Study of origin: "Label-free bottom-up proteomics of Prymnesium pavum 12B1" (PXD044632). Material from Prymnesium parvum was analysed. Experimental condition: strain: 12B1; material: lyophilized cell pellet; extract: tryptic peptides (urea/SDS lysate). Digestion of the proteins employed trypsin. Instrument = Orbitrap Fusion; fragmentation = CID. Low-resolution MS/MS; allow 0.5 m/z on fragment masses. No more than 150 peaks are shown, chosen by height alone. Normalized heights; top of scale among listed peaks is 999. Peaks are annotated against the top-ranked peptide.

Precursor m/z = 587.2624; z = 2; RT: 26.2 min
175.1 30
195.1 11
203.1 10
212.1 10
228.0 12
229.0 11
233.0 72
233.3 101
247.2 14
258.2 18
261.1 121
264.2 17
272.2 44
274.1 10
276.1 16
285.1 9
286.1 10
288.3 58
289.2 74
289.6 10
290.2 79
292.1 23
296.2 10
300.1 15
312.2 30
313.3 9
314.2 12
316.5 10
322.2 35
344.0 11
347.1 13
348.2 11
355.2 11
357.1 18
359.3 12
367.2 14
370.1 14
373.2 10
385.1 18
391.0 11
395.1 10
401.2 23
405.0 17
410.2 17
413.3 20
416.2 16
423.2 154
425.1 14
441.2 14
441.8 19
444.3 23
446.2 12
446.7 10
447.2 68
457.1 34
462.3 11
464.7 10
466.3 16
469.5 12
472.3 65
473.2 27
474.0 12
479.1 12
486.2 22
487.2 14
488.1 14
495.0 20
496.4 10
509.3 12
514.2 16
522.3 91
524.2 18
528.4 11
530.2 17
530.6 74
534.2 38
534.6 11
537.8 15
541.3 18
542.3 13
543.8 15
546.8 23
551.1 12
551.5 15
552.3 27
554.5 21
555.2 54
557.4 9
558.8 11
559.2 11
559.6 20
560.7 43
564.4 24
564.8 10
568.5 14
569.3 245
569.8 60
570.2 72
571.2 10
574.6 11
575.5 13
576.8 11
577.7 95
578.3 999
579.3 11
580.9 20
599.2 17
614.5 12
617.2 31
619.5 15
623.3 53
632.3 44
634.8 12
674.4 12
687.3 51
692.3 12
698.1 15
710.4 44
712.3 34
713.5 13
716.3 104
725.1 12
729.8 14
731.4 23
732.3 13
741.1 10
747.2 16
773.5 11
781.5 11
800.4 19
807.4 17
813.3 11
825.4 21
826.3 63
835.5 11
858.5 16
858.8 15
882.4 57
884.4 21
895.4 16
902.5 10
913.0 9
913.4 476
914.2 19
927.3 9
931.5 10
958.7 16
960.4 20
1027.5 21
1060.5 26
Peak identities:
175.1  y1 +R
322.2  y2 +M(+15.99)
423.2  y3 +T
522.3  y4 +V
623.3  y5 +T
312.2  y5++
710.4  y6 +S
825.4  y7 +D
413.3  y7++
882.4  y8 +G
292.1  b2 +QY
1027.5  y9-H2O
447.2  b4-NH3
534.2  b5-NH3
578.3  prec-H2O++
Proposed peptide: QYGDSTVTM(+15.99)R
Confidence: 99%
Elemental formula: C47H76N14O19S
Intensity explained: 31%
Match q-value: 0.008
Measured neutral mass: 1172.510 Da
Residues the ladder does not order: Q1-Y2